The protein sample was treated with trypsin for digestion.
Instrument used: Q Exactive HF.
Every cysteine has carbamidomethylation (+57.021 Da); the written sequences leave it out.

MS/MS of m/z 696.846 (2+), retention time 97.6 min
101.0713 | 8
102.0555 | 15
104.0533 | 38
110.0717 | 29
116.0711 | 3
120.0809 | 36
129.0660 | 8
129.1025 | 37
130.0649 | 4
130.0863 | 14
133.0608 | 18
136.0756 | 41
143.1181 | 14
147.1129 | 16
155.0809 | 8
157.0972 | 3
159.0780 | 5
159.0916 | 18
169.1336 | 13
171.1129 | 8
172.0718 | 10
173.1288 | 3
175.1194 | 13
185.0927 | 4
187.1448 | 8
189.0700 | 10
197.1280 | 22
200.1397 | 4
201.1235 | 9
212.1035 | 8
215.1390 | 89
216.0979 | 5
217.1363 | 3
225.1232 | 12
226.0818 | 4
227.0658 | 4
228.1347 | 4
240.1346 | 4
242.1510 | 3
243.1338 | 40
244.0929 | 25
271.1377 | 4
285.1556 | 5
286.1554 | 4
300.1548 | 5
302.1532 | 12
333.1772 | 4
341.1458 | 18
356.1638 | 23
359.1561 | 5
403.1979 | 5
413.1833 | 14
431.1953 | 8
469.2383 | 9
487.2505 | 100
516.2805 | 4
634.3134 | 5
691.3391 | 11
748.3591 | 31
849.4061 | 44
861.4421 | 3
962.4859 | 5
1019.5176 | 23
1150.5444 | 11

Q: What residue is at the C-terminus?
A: It is lysine (K).

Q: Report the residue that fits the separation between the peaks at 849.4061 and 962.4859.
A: The separation is 113.0798, consistent with leucine or isoleucine (L/I) at residue mass 113.0841.

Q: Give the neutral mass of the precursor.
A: It comes to 1391.677 Da, via (m/z − 1.00728) × 2.

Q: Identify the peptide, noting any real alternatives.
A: ELMGLTGGFPGGEK
Confidence: 0.99

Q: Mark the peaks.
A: {"487.2505": "y5", "215.1390": "a2", "849.4061": "y9", "243.1338": "b2", "104.0533": "imm(M)", "129.1025": "y1-H2O", "120.0809": "imm(F)", "748.3591": "y8", "244.0929": "internal GGE", "356.1638": "b3-H2O", "1019.5176": "y11", "341.1458": "internal PGGE", "147.1129": "y1", "102.0555": "a1", "413.1833": "b4-H2O", "130.0863": "y1-NH3", "143.1181": "internal GL-CO", "225.1232": "b2-H2O", "302.1532": "internal LMG", "1150.5444": "y12", "691.3391": "y7", "189.0700": "internal MG", "469.2383": "y5-H2O", "431.1953": "b4", "212.1035": "internal PGG", "171.1129": "internal GL", "155.0809": "internal PG", "159.0780": "internal TG", "962.4859": "y10", "216.0979": "internal TGG", "634.3134": "y6", "403.1979": "a4", "333.1772": "y3", "226.0818": "internal GGE-H2O"}